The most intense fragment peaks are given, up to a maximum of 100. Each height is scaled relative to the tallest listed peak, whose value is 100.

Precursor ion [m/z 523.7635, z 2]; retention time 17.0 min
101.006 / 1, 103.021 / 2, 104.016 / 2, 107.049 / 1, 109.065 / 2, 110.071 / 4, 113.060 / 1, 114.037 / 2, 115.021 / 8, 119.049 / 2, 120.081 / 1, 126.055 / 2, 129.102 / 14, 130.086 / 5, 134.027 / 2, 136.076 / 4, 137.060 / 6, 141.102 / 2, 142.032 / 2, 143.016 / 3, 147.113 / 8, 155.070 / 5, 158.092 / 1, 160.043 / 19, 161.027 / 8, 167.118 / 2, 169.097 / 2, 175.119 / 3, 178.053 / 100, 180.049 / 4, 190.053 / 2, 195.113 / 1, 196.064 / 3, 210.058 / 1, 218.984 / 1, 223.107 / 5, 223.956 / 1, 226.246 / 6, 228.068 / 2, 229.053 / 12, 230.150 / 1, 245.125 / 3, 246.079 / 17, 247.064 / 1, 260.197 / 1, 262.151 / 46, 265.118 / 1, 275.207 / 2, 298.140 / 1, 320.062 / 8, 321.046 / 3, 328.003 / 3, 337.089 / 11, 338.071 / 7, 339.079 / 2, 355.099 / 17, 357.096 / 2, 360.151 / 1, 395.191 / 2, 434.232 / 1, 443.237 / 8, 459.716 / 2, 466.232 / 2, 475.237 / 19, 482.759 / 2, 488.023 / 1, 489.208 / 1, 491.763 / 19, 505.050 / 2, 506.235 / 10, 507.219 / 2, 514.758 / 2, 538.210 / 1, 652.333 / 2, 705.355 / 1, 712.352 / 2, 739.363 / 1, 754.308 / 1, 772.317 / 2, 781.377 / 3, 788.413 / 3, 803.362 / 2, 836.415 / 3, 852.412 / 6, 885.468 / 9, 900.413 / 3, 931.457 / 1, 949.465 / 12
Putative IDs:
- PPAEEM(+15.99)TKK (near certain, 99%)
Calculated monoisotopic mass: 1045.5114 Da
Explained intensity: 35%
Observed mass: 1045.512 Da
Termini: one end was not made by the enzyme
Peaks accounted for:
y4^2+	262.151
y8^2+	475.237
precursor-64^2+	491.763
y1-18	129.102
y8	949.465
y8-64	885.468
y1	147.113
y8-64^2+	443.237
y7	852.412
y1-17	130.086
b8-64	836.415
b8	900.413
y6	781.377
y7-64	788.413
b7	772.317
precursor-18^2+	514.758
y2	275.207
b4	395.191
y8-18^2+	466.232
y5	652.333
a2	167.118
b2	195.113
y8-18	931.457
b7-18	754.308
y4-64^2+	230.150
internal PAE	298.140

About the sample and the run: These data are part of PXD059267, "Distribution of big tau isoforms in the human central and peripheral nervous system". Sampled organism(s): Homo sapiens. Digested with trypsin. The mass spectrometer used was Orbitrap Exploris 480, with HCD as the fragmentation method.